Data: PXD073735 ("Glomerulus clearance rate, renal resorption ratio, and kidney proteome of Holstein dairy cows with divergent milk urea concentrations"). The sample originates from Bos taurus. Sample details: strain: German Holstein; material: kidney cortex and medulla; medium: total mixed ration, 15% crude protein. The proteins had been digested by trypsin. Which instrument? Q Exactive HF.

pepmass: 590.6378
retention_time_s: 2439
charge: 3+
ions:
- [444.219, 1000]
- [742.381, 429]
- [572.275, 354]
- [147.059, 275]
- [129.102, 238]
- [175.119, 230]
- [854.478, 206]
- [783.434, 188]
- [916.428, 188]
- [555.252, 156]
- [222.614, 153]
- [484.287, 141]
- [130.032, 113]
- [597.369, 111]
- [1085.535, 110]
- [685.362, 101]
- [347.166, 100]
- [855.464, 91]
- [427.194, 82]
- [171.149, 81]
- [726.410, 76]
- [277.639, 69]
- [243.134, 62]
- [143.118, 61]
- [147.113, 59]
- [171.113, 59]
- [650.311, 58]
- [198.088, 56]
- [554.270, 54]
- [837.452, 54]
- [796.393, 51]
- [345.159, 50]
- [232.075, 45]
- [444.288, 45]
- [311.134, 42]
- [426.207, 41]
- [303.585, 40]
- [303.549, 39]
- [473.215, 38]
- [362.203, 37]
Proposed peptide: KAANVLEGAC[Propionamide]GLQPGDR
Estimated confidence: near certain
Modifications: propionamide on C10 | Calculated mass: 1768.8890 Da | Mass error: +1.4 ppm | Bonds covered: 11 of 16 | Species: Bos taurus
Explained peaks:
y4 444.219
y7 742.381
y5 572.275
y1 175.119
b9 854.478
b8 783.434
y8 916.428
y5-17 555.252
y4(2+) 222.614
b5 484.287
b6 597.369
b11 1085.535
y6 685.362
y3 347.166
y4-17 427.194
b7 726.410
y5-18(2+) 277.639
LE internal 243.134
GL-28 internal 143.118
GL internal 171.113
y5-18 554.270
b9-17 837.452
C[Propionamide]GL internal 345.159
C[Propionamide]G internal 232.075
y4-18 426.207
C[Propionamide]GLQ internal 473.215